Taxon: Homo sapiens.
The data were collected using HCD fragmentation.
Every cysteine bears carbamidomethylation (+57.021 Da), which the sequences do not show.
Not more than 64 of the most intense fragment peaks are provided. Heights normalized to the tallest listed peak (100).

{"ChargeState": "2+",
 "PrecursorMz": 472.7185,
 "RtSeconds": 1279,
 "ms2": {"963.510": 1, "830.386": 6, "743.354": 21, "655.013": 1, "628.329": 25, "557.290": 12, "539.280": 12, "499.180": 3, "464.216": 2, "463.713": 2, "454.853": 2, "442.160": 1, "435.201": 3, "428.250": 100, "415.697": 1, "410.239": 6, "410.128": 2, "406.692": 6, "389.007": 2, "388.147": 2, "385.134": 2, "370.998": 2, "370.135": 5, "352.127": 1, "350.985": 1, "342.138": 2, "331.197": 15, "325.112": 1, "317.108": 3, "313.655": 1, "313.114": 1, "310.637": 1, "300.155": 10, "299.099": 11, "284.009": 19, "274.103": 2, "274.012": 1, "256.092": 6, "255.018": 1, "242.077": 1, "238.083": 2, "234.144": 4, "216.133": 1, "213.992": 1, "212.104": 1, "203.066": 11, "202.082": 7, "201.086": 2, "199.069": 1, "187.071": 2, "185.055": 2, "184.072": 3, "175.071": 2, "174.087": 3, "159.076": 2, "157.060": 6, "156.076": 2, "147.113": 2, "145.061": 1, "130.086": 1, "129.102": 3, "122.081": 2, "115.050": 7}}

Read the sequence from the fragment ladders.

For precursor m/z 472.7185 and charge 2+: neutral mass 943.422 Da.

For the y series, read from the C-terminus and start from water plus a proton (19.018):
y1 147.113: +128.095 = K
y2 234.144: +87.031 = S
y3 331.197: +97.053 = P
y4 428.250: +97.053 = P
y5 557.290: +129.040 = E
y6 628.329: +71.039 = A
y7 743.354: +115.025 = D
y8 830.386: +87.032 = S
What is left from the last y ion to MH+: 114.04 = possibly N, or G + G

b series, reading in from the N-terminus, initial value a proton (1.007):
b 115.050: +114.043 = possibly N, or G + G
b 202.082: +87.032 = S
b 317.108: +115.026 = D
b 388.147: +71.039 = A

These steps get as far as <114.043>SDAEPPSK, leaving the gaps open.

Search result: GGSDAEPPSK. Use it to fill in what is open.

The gap of 114.043 is GG, calculated 114.043.
Peptide mass: 943.425 Da (calculated).

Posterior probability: 99%
Identified fragments:
| m/z | ion |
|---|---|
| 115.050 | b2 |
| 129.102 | y1-H2O |
| 130.086 | y1-NH3 |
| 145.061 | GS internal |
| 147.113 | y1 |
| 159.076 | DA-CO internal |
| 174.087 | a3 |
| 175.071 | SD-CO internal |
| 184.072 | b3-H2O |
| 185.055 | SD-H2O internal |
| 187.071 | DA internal |
| 201.086 | AE internal |
| 202.082 | b3 |
| 203.066 | SD internal |
| 216.133 | y2-H2O |
| 234.144 | y2 |
| 256.092 | SDA-H2O internal |
| 274.103 | SDA internal |
| 299.099 | b4-H2O |
| 317.108 | b4 |
| 331.197 | y3 |
| 370.135 | b5-H2O |
| 388.147 | b5 |
| 406.692 | y8-H2O^2 |
| 410.239 | y4-H2O |
| 415.697 | y8^2 |
| 428.250 | y4 |
| 435.201 | y9-H2O^2 |
| 463.713 | p-H2O^2 |
| 464.216 | p-H2O^2+i |
| 499.180 | b6-H2O |
| 539.280 | y5-H2O |
| 557.290 | y5 |
| 628.329 | y6 |
| 743.354 | y7 |
| 830.386 | y8 |